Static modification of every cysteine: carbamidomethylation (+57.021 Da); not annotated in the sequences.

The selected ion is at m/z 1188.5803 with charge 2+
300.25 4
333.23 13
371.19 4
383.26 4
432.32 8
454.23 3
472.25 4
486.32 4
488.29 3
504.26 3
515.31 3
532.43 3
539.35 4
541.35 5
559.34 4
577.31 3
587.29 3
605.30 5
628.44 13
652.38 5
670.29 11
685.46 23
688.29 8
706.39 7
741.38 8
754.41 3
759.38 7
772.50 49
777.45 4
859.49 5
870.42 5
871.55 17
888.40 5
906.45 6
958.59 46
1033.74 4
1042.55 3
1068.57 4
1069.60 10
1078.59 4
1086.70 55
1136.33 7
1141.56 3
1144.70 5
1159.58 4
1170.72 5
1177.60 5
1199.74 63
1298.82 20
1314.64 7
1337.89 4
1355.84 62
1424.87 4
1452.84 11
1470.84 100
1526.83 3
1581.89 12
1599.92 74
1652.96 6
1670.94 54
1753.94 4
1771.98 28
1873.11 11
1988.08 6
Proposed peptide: AESTDTTAEN[+0.9840]GVIQSVSGPVVSAR, 99%
Error: +0.3 ppm; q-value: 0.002; Order taken from the database: A1-T4, P19-V20, S22-R24
Matched peaks: y3+ = 333.23; b4-H2O+ = 371.19; y4+ = 432.32; b5-H2O+ = 486.32; b5+ = 504.26; a6+ = 577.31; b6-H2O+ = 587.29; b6+ = 605.30; y6+ = 628.44; y7+ = 685.46; b7-H2O+ = 688.29; b7+ = 706.39; y8-H2O+ = 754.41; b8-H2O+ = 759.38; y8+ = 772.50; b8+ = 777.45; y9+ = 871.55; b9-H2O+ = 888.40; b9+ = 906.45; y10+ = 958.59; y11-H2O+ = 1068.57; y11-NH3+ = 1069.60; b11+ = 1078.59; y11+ = 1086.70; b12-H2O+ = 1159.58; b12+ = 1177.60; y12+ = 1199.74; y13+ = 1298.82; y14-H2O+ = 1337.89; y14+ = 1355.84; y15-H2O+ = 1452.84; y15+ = 1470.84; y16-H2O+ = 1581.89; y16+ = 1599.92; y17-H2O+ = 1652.96; y17+ = 1670.94; y18-H2O+ = 1753.94; y18+ = 1771.98; y19+ = 1873.11; y20+ = 1988.08

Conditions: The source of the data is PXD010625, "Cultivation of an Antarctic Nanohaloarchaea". Experimental condition: run type: fraction series; organism: Candidatus Nanohaloarchaeum antarcticus with Halorubrum lacusprofundi (enrichment co-culture); material: cells (whole cell protein extract); extract: SDS-PAGE gel slice, in-gel trypsin digest; fraction: gel slice 95-175 kDa. Proteolysis was carried out with trypsin. Acquisition was done on Orbitrap Fusion Lumos. Low-resolution MS/MS; allow 0.5 m/z on fragment masses.